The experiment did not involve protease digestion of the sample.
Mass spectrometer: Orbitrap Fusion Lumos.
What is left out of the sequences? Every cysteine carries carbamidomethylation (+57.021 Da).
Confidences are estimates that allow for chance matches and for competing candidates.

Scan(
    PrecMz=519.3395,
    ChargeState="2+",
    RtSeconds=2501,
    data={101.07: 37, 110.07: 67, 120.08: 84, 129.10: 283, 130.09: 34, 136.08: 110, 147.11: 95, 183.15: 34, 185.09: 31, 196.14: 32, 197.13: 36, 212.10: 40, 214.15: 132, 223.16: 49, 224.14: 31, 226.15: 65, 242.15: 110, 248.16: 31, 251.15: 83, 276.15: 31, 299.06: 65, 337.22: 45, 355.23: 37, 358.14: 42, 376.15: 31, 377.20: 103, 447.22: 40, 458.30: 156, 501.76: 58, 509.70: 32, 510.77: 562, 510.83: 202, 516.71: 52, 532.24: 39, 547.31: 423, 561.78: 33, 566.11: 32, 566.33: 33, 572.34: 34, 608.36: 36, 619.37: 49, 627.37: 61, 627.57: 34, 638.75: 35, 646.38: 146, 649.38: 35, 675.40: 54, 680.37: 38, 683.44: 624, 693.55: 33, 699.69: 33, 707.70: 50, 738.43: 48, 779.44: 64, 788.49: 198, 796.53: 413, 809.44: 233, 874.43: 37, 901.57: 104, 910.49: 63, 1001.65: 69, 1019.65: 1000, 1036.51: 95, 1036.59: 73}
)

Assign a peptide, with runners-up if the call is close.
QILPKPLTK
Probability correct: 99%

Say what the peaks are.
147.11	y1
248.16	y2
458.30	y4
683.44	y6
796.53	y7
242.15	b2
355.23	b3
129.10	y1-18
130.09	y1-17
224.14	b2-18
337.22	b3-18
101.07	a1
214.15	a2
510.83	precursor-17^2
Apparently also in the isolation window: QTYVGITEK, 2+, precursor 519.78. Ions: y2 276.15, y3 377.20, y5 547.31, y6 646.38, y7 809.44, y8 910.49